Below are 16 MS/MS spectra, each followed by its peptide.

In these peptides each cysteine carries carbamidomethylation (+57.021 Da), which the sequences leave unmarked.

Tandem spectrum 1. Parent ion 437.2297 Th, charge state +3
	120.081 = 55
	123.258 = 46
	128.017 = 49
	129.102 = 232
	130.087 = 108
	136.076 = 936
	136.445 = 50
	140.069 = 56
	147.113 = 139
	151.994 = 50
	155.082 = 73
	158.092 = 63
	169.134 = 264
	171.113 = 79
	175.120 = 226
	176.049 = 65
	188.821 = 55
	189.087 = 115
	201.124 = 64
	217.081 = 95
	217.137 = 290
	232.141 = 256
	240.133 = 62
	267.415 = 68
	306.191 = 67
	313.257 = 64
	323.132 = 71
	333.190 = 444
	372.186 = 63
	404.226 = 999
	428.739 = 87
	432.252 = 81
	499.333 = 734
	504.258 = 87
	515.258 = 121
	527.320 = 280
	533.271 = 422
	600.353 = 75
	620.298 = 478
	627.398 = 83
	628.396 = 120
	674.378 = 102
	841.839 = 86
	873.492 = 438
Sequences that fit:
1. KVLGEYSEATGR: 99%
Intensity explained: 55%
Bonds covered: 7 of 11
Observed mass: 1308.667 Da
What each peak is: 136.076 [imm(Y)]; 158.092 [y1-NH3]; 171.113 [internal LG]; 175.120 [y1]; 189.087 [internal SE-CO]; 217.081 [internal SE]; 232.141 [y2]; 313.257 [a3]; 333.190 [y3]; 404.226 [y4]; 515.258 [y5-H2O]; 527.320 [b5]; 533.271 [y5]; 620.298 [y6]

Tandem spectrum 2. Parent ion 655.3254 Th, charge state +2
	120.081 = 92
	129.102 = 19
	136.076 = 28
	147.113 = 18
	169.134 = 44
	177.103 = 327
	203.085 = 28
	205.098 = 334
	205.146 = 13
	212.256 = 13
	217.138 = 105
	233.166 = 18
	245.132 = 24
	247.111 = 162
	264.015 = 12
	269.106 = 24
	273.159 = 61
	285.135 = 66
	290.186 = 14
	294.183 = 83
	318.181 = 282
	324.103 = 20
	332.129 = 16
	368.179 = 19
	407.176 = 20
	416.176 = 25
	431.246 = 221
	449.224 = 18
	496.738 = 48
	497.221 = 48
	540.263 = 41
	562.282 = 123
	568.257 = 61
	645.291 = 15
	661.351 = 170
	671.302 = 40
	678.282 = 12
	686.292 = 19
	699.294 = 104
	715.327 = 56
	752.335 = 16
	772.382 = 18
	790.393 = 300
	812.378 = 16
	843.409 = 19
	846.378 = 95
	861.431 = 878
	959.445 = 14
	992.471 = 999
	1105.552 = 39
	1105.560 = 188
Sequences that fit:
1. GFIMAEVMHFK: 99%
Intensity explained: 76%
Bonds covered: 8 of 10
Observed mass: 1308.636 Da
What each peak is: 120.081 [imm(F)]; 129.102 [y1-H2O]; 147.113 [y1]; 177.103 [a2]; 203.085 [internal MA]; 205.098 [b2]; 217.138 [internal IM-CO]; 245.132 [internal IM]; 269.106 [internal MH]; 285.135 [internal HF]; 290.186 [a3]; 294.183 [y2]; 318.181 [b3]; 332.129 [internal MAE]; 368.179 [internal VMH]; 416.176 [internal MHF]; 449.224 [b4]; 496.738 [y8(2+)]; 497.221 [internal EVMH]; 562.282 [y4]; 661.351 [y5]; 772.382 [y6-H2O]; 790.393 [y6]; 861.431 [y7]; 992.471 [y8]; 1105.552 [y9]

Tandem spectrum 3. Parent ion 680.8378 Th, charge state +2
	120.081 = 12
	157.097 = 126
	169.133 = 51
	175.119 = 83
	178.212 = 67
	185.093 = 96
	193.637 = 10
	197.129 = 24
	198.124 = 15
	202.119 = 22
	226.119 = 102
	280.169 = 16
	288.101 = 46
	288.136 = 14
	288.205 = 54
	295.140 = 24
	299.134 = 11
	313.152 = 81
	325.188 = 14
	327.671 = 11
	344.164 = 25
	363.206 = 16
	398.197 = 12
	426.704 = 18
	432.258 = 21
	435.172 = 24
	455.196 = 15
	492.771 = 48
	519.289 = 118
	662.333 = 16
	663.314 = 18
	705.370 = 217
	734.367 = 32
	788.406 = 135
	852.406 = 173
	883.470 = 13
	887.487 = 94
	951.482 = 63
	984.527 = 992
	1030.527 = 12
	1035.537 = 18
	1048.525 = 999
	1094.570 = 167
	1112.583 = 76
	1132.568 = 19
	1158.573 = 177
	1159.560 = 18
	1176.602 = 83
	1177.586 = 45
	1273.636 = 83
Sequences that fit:
1. SPQPVM(ox)WSSVAR: 99%
Intensity explained: 81%
Bonds covered: 9 of 11
Source protein: Uncharacterized abhydrolase domain-containing protein DDB_G0269086-like (LOC113499605, A0A7E5W617)
Observed mass: 1359.661 Da
What each peak is: 157.097 [a2]; 169.133 [internal PV-CO]; 175.119 [y1]; 185.093 [b2]; 197.129 [internal PV]; 198.124 [internal PQ-CO]; 226.119 [internal PQ]; 295.140 [b3-H2O]; 313.152 [b3]; 325.188 [internal QPV]; 344.164 [internal PVM(ox)]; 426.704 [y7(2+)]; 432.258 [y4]; 519.289 [y5]; 705.370 [y6]; 788.406 [y7-CH4SO]; 852.406 [y7]; 951.482 [y8]; 984.527 [y9-CH4SO]; 1048.525 [y9]; 1112.583 [y10-CH4SO]; 1158.573 [y10-H2O]; 1159.560 [y10-NH3]; 1273.636 [y11]

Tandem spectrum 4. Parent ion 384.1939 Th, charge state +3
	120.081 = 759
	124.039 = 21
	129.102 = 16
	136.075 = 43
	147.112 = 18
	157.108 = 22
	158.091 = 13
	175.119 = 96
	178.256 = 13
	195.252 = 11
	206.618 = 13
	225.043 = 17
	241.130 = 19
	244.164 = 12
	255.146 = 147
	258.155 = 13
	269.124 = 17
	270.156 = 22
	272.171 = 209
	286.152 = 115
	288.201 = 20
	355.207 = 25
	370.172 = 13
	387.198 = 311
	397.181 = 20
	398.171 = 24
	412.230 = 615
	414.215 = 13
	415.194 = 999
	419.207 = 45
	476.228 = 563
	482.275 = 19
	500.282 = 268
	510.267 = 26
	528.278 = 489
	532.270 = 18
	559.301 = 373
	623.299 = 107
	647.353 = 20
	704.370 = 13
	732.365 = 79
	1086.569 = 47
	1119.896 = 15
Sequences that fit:
1. REELFGM(ox)PR: 99%
Intensity explained: 93%
Bonds covered: 7 of 8
Observed mass: 1149.560 Da
What each peak is: 120.081 [imm(F)]; 157.108 [y1-H2O]; 158.091 [y1-NH3]; 175.119 [y1]; 255.146 [y2-NH3]; 258.155 [a2]; 269.124 [b2-NH3]; 272.171 [y2]; 286.152 [b2]; 355.207 [y3-CH4SO]; 387.198 [a3]; 397.181 [b3-H2O]; 398.171 [b3-NH3]; 412.230 [y4-CH4SO]; 415.194 [b3]; 419.207 [y3]; 476.228 [y4]; 500.282 [a4]; 510.267 [b4-H2O]; 528.278 [b4]; 559.301 [y5-CH4SO]; 623.299 [y5]; 704.370 [a6]; 732.365 [b6]

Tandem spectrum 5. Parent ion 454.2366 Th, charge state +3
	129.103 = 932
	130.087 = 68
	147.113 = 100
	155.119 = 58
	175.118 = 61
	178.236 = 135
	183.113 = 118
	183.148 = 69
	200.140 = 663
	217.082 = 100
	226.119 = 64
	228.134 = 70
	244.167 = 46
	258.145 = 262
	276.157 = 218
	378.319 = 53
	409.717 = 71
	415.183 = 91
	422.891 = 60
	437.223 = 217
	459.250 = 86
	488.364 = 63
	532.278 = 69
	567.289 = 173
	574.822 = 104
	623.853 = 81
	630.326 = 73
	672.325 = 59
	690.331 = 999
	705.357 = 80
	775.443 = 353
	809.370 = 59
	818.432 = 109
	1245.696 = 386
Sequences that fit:
1. NLTDVKPTTDEK: 99%
Intensity explained: 65%
Bonds covered: 6 of 11
Source protein: Uncharacterized protein LOC113508916 (LOC113508916, A0A7E5X5L0)
Observed mass: 1359.688 Da
What each peak is: 129.103 [y1-H2O]; 130.087 [y1-NH3]; 147.113 [y1]; 200.140 [a2]; 217.082 [internal TD]; 228.134 [b2]; 258.145 [y2-H2O]; 276.157 [y2]; 409.717 [y7(2+)]; 415.183 [internal PTTD]; 459.250 [y8(2+)]; 567.289 [y10(2+)]; 672.325 [y6-H2O]; 690.331 [y6]; 818.432 [y7]

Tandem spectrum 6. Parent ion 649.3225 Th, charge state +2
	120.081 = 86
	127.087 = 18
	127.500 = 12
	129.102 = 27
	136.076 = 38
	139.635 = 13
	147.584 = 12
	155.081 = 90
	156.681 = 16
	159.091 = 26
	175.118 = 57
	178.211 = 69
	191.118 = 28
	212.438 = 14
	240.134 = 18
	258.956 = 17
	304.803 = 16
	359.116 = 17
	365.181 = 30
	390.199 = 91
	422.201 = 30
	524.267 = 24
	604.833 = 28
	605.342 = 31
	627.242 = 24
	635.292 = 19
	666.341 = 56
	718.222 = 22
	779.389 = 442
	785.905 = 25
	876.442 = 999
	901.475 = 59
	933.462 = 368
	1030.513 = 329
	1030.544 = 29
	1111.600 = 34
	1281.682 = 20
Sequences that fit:
1. (pyro)-QGVPGPPGVM(ox)GFR: 85%
Intensity explained: 79%
Bonds covered: 5 of 12
Source protein: Collagen alpha-1(IV) chain (LOC113501211, A0A7E5WD26)
Observed mass: 1296.630 Da
What each peak is: 120.081 [imm(F)]; 127.087 [internal PG-CO]; 155.081 [internal PG]; 175.118 [y1]; 240.134 [a3]; 365.181 [b4]; 390.199 [y7(2+)]; 422.201 [b5]; 779.389 [y7]; 876.442 [y8]; 933.462 [y9]; 1030.513 [y10]

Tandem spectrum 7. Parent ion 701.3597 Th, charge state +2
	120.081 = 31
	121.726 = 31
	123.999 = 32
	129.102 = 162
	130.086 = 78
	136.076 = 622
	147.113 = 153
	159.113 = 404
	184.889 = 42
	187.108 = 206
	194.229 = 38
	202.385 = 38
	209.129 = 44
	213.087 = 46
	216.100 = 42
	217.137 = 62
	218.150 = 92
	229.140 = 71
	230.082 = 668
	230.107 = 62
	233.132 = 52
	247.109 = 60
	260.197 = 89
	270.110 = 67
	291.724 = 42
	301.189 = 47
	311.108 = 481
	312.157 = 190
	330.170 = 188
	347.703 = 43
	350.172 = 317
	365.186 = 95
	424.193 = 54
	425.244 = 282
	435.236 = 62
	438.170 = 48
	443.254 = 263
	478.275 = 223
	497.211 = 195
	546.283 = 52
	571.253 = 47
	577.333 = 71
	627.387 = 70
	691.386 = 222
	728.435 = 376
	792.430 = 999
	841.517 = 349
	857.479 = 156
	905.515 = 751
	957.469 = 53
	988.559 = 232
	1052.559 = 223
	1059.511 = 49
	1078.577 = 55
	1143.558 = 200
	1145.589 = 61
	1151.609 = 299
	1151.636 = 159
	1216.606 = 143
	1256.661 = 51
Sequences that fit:
1. SVYM(ox)ITNVLM(ox)AK: 99%
Intensity explained: 65%
Bonds covered: 10 of 11
Source protein: Uncharacterized protein LOC113499528 isoform X1 (LOC113499528, A0A7E5W6H9)
Observed mass: 1400.705 Da
What each peak is: 129.102 [y1-H2O]; 130.086 [y1-NH3]; 136.076 [imm(Y)]; 147.113 [y1]; 159.113 [a2]; 187.108 [b2]; 216.100 [internal TN]; 218.150 [y2]; 301.189 [y3-CH4SO]; 311.108 [internal YM(ox)]; 350.172 [b3]; 365.186 [y3]; 424.193 [internal YM(ox)I]; 478.275 [y4]; 497.211 [b4]; 577.333 [y5]; 627.387 [y6-CH4SO]; 691.386 [y6]; 728.435 [y7-CH4SO]; 792.430 [y7]; 841.517 [y8-CH4SO]; 905.515 [y8]; 988.559 [y9-CH4SO]; 1052.559 [y9]; 1151.609 [y10-CH4SO]

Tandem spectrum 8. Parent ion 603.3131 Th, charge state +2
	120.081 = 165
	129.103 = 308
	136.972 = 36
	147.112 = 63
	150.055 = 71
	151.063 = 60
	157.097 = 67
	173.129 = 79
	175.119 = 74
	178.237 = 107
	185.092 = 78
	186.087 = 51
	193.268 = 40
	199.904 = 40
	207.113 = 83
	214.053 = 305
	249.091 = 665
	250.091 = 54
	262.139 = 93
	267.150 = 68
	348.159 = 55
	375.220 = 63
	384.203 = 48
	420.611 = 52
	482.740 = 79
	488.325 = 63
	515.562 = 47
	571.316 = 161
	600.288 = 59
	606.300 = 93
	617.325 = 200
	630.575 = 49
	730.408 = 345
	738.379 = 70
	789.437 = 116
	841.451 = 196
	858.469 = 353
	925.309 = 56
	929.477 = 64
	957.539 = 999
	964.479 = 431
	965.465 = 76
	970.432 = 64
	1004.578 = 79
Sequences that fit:
1. TM(ox)VQINQLDK: 99%
Intensity explained: 57%
Bonds covered: 7 of 9
Source protein: 2-oxoisovalerate dehydrogenase subunit alpha (LOC113500278, A0A7E5W834)
Observed mass: 1204.612 Da
What each peak is: 129.103 [y1-H2O]; 147.112 [y1]; 185.092 [b2-CH4SO]; 249.091 [b2]; 262.139 [y2]; 348.159 [b3]; 375.220 [y3]; 571.316 [p-CH4SO(2+)]; 617.325 [y5]; 730.408 [y6]; 841.451 [y7-NH3]; 858.469 [y7]; 957.539 [y8]

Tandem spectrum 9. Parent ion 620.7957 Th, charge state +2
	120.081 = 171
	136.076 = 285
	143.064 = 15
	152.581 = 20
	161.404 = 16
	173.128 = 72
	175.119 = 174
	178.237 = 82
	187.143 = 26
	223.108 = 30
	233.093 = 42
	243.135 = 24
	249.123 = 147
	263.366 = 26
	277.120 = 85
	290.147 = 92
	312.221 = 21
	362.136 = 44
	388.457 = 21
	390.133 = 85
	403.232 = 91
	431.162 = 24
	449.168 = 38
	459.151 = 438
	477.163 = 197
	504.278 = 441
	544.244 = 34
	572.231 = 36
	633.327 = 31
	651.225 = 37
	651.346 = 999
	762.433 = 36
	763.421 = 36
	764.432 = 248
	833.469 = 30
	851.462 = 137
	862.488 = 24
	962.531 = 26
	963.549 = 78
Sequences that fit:
1. (pyro)-QDYSLFTIDR: 99%
Intensity explained: 81%
Bonds covered: 7 of 9
Source protein: Farnesyl pyrophosphate synthase (LOC113504364, A0A7E5WP20)
Observed mass: 1239.577 Da
What each peak is: 120.081 [imm(F)]; 136.076 [imm(Y)]; 175.119 [y1]; 249.123 [internal FT]; 290.147 [y2]; 362.136 [a3]; 390.133 [b3]; 403.232 [y3]; 449.168 [a4]; 459.151 [b4-H2O]; 477.163 [b4]; 504.278 [y4]; 572.231 [b5-H2O]; 651.346 [y5]; 764.432 [y6]; 851.462 [y7]

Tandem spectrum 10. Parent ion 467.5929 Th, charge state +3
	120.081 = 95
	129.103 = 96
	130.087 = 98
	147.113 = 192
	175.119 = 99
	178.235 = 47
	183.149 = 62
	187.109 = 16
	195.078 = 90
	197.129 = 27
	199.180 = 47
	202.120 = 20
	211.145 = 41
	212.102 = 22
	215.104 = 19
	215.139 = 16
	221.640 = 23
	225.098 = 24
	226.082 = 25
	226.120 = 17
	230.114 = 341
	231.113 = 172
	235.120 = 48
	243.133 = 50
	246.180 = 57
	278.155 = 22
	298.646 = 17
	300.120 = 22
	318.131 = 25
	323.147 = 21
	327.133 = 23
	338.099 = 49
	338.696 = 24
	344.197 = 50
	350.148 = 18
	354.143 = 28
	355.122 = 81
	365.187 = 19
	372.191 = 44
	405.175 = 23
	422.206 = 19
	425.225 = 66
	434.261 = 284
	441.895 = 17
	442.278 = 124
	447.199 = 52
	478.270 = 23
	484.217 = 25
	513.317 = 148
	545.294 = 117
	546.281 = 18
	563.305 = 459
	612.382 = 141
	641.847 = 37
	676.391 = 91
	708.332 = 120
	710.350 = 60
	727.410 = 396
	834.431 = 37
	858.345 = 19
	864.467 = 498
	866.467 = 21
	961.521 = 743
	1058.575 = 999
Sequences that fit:
1. TQLPPHDVAPAVR: 99%
Intensity explained: 57%
Bonds covered: 9 of 12
Observed mass: 1399.757 Da
What each peak is: 175.119 [y1]; 183.149 [internal LP-CO]; 187.109 [internal DV-CO]; 202.120 [a2]; 211.145 [internal LP]; 212.102 [b2-H2O]; 215.104 [internal DV]; 221.640 [y4(2+)]; 230.114 [b2]; 235.120 [internal PH]; 350.148 [internal PHD]; 442.278 [y4]; 447.199 [internal PPHD]; 513.317 [y5]; 612.382 [y6]; 641.847 [y12-NH3(2+)]; 727.410 [y7]; 864.467 [y8]; 961.521 [y9]; 1058.575 [y10]

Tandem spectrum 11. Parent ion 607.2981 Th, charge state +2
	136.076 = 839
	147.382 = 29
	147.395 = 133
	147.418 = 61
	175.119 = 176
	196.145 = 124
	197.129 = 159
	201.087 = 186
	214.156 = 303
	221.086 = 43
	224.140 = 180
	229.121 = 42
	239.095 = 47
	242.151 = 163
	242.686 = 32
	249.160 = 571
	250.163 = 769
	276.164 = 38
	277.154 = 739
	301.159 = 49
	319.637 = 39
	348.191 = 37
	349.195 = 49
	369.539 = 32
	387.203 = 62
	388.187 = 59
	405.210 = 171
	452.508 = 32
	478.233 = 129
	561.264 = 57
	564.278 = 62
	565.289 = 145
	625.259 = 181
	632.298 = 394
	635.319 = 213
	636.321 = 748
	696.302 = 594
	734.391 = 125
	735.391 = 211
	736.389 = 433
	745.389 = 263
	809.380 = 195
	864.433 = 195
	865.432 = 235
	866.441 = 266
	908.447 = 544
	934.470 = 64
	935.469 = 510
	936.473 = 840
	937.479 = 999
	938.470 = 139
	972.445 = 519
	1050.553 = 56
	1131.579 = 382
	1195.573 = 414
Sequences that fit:
1. QLYIAM(ox)TSDR: 99%
Intensity explained: 35%
Bonds covered: 6 of 9
Observed mass: 1212.582 Da
What each peak is: 136.076 [imm(Y)]; 175.119 [y1]; 214.156 [a2]; 224.140 [b2-H2O]; 242.151 [b2]; 348.191 [internal YIA]; 387.203 [b3-H2O]; 388.187 [b3-NH3]; 405.210 [b3]; 478.233 [y4]; 561.264 [y5-CH4SO]; 625.259 [y5]; 632.298 [y6-CH4SO]; 696.302 [y6]; 745.389 [y7-CH4SO]; 809.380 [y7]; 908.447 [y8-CH4SO]; 972.445 [y8]

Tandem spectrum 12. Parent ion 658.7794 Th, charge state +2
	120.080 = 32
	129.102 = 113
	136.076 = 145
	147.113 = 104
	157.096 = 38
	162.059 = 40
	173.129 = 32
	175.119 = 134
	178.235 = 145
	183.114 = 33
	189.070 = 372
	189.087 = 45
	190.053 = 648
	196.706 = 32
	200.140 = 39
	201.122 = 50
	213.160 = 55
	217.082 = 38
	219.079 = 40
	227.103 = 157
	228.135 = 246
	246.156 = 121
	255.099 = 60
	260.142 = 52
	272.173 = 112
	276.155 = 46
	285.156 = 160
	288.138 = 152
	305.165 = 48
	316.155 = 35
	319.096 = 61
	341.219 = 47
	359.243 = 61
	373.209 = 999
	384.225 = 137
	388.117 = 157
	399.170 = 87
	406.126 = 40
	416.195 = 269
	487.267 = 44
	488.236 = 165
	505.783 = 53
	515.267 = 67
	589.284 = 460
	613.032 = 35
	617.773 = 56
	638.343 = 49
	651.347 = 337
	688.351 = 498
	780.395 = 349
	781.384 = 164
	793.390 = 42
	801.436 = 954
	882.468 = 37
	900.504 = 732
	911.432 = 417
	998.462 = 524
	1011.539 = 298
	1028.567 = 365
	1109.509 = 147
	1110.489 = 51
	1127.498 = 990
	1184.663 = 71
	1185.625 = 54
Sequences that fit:
1. (ac)-M(ox)ESMEYELAR: 99%
Intensity explained: 35%
Bonds covered: 8 of 9
Observed mass: 1315.544 Da
What each peak is: 136.076 [imm(Y)]; 162.059 [a1]; 175.119 [y1]; 190.053 [b1]; 246.156 [y2]; 255.099 [b2-CH4SO]; 319.096 [b2]; 359.243 [y3]; 388.117 [b3-H2O]; 406.126 [b3]; 651.347 [y5]; 780.395 [y6]; 911.432 [y7]; 998.462 [y8]; 1109.509 [y9-H2O]; 1110.489 [y9-NH3]; 1127.498 [y9]

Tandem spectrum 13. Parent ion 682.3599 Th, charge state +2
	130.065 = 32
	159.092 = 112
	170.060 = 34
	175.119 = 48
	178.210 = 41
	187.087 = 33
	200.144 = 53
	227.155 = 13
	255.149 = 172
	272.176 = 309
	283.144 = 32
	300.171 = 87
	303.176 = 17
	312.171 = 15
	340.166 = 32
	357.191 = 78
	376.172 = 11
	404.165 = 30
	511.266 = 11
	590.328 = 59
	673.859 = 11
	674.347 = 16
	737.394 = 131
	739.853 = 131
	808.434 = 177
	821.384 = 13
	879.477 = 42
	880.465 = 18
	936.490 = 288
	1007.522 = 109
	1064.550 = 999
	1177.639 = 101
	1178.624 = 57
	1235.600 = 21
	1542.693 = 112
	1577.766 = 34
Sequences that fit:
1. WLGAGAAFSSLAGR: 99%
Intensity explained: 74%
Bonds covered: 10 of 13
Source protein: ER membrane protein complex subunit 1 (LOC113496338, A0A7E5VSR4)
Observed mass: 1362.705 Da
What each peak is: 159.092 [imm(W)]; 175.119 [y1]; 272.176 [a2]; 300.171 [b2]; 303.176 [y3]; 357.191 [b3]; 590.328 [y6]; 673.859 [p-NH3(2+)]; 737.394 [y7]; 808.434 [y8]; 879.477 [y9]; 936.490 [y10]; 1007.522 [y11]; 1064.550 [y12]; 1177.639 [y13]

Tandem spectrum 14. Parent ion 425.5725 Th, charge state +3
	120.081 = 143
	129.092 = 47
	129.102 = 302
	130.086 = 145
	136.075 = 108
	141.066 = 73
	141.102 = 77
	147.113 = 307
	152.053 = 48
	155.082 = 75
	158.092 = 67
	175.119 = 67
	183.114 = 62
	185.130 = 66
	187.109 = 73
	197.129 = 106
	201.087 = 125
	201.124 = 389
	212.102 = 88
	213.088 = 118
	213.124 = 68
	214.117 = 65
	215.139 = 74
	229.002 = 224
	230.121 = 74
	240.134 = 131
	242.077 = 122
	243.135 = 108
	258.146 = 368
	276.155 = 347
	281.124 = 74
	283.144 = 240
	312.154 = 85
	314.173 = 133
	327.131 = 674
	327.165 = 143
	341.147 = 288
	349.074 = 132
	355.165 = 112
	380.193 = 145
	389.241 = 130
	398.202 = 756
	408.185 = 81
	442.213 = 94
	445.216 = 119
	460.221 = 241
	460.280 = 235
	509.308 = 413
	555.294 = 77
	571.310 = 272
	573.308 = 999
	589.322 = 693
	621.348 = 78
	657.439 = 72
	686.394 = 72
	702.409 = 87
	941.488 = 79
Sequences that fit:
1. KPM(ox)SLIEALEK: 99%
Intensity explained: 48%
Bonds covered: 7 of 10
Source protein: Uncharacterized protein LOC113494126 isoform X1 (LOC113494126, A0A7E5VIJ3)
Observed mass: 1273.696 Da
What each peak is: 129.102 [y1-H2O]; 130.086 [y1-NH3]; 147.113 [y1]; 258.146 [y2-H2O]; 276.155 [y2]; 314.173 [internal IEA]; 389.241 [y3]; 442.213 [b4-H2O]; 445.216 [internal PM(ox)SL]; 460.221 [b4]; 460.280 [y4]; 509.308 [b5-CH4SO]; 555.294 [b5-H2O]; 571.310 [y5-H2O]; 573.308 [b5]; 589.322 [y5]; 686.394 [b6]; 702.409 [y6]

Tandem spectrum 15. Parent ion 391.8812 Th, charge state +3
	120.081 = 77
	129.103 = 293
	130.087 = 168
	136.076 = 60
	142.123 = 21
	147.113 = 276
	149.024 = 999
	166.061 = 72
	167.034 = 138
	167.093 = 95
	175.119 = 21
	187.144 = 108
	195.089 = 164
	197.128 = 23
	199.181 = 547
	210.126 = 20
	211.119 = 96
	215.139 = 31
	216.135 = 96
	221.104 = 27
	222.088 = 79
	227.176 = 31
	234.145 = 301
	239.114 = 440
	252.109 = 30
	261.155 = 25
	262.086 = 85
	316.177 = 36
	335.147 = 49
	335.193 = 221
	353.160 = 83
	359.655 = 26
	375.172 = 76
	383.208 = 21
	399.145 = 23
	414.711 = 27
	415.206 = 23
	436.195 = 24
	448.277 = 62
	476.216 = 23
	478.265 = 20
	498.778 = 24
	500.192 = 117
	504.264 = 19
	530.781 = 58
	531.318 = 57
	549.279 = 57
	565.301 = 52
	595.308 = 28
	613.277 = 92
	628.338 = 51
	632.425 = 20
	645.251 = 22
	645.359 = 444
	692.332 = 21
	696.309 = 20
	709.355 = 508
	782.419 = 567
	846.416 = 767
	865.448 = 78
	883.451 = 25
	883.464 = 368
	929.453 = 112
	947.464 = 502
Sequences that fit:
1. LITHNM(ox)LTSK: 99%
Intensity explained: 74%
Bonds covered: 9 of 9
Observed mass: 1172.622 Da
What each peak is: 129.103 [y1-H2O]; 130.087 [y1-NH3]; 147.113 [y1]; 187.144 [internal IT-CO]; 197.128 [internal IT-H2O]; 199.181 [a2]; 211.119 [internal TH-CO]; 215.139 [internal IT]; 216.135 [y2-H2O]; 221.104 [internal TH-H2O]; 227.176 [b2]; 234.145 [y2]; 239.114 [internal TH]; 252.109 [internal HN]; 262.086 [internal NM(ox)]; 335.147 [internal THN-H2O]; 335.193 [y3]; 353.160 [internal THN]; 375.172 [internal NM(ox)L]; 399.145 [internal HNM(ox)]; 414.711 [y7-H2O(2+)]; 448.277 [y4]; 476.216 [internal NM(ox)LT]; 498.778 [y9-CH4SO(2+)]; 500.192 [internal THNM(ox)]; 530.781 [y9(2+)]; 531.318 [y5-CH4SO]; 595.308 [y5]; 645.359 [y6-CH4SO]; 692.332 [y6-NH3]; 709.355 [y6]; 782.419 [y7-CH4SO]; 846.416 [y7]; 883.464 [y8-CH4SO]; 929.453 [y8-H2O]; 947.464 [y8]

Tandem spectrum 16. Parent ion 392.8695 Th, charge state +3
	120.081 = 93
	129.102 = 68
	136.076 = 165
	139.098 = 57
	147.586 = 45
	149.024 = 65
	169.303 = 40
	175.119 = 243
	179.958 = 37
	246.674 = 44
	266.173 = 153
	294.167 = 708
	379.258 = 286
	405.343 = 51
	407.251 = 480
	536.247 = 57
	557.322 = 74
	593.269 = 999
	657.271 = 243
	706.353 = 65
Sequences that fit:
1. RHIIGYM(ox)DR: 98%
Intensity explained: 87%
Bonds covered: 4 of 8
Observed mass: 1175.587 Da
What each peak is: 136.076 [imm(Y)]; 147.586 [b2(2+)]; 175.119 [y1]; 266.173 [a2]; 294.167 [b2]; 379.258 [a3]; 407.251 [b3]; 536.247 [y4-CH4SO]; 593.269 [y5-CH4SO]; 657.271 [y5]; 706.353 [y6-CH4SO]

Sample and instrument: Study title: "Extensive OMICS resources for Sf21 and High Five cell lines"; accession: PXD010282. Organisms in this study: Spodoptera frugiperda and Trichoplusia ni. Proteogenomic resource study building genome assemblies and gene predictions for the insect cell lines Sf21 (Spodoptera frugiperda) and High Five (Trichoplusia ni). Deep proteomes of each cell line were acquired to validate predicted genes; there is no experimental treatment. Digestion enzyme: trypsin. Fragment m/z values are singly charged equivalents where a charge could be assigned, and as recorded otherwise.